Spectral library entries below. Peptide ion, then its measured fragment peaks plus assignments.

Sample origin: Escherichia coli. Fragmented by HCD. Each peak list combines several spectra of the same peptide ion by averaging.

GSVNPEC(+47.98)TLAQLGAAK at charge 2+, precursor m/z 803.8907
101.0710 | 35 [Q immonium]
102.0549 | 20 [E immonium]
110.0713 | 100
120.0808 | 69
129.1023 | 76 [y1-H2O]
130.0864 | 35 [y1-NH3]
136.0758 | 91
147.1129 | 69 [y1]
171.1130 | 24 [LG internal]
173.1286 | 17
175.1191 | 74
183.1494 | 22
187.1442 | 30 [TL-CO internal]
197.1286 | 17 [TL-H2O internal]
199.1078 | 17 [PE-CO internal]
201.1236 | 21 [y2-NH3]
211.1443 | 19
214.1186 | 60 [VN internal]
215.1391 | 35 [TL internal]
218.1500 | 40 [y2]
226.1187 | 79 [b3-H2O]
227.1028 | 23 [PE internal]
243.1338 | 31
244.0930 | 30
244.1297 | 22 [b3]
289.1871 | 18 [y3]
313.1506 | 18
346.2085 | 81 [y4]
358.1726 | 17 [b4]
397.1717 | 26
459.2931 | 71 [y5]
461.1345 | 18
479.1445 | 37 [PEC(+47.98)T internal]
570.3271 | 25 [y6-NH3]
587.3513 | 55 [y6]
592.2283 | 17 [PEC(+47.98)TL internal]
658.3891 | 79 [y7]
771.4735 | 45 [y8]
872.5246 | 23 [y9]
1249.6156 | 24 [y12]
Confidence: very high

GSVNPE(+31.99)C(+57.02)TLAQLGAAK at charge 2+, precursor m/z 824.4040
101.0707 | 16 [Q immonium]
102.0548 | 11
110.0713 | 52
120.0807 | 32
129.1022 | 38 [y1-H2O]
130.0867 | 21 [y1-NH3]
133.0610 | 31
136.0758 | 38
147.1130 | 37 [y1]
155.1179 | 15
169.0973 | 13
169.1341 | 13
171.1132 | 10
175.1190 | 50
197.1282 | 15
199.1081 | 21
201.1233 | 22 [y2-NH3]
214.1187 | 15
216.0978 | 12
217.0818 | 15
218.1497 | 13 [y2]
219.1159 | 28
226.1186 | 41 [b3-H2O]
227.0666 | 17
227.1018 | 17
244.0930 | 100
247.1102 | 29
312.1552 | 25
313.1507 | 13
340.1548 | 11
346.2083 | 23 [y4]
357.1770 | 28
419.1042 | 16
459.2936 | 16 [y5]
587.3530 | 12 [y6]
658.3886 | 24 [y7]
771.4664 | 13 [y8]
1064.5188 | 15
1133.5490 | 29
1290.6346 | 13 [y12]
Confidence: very high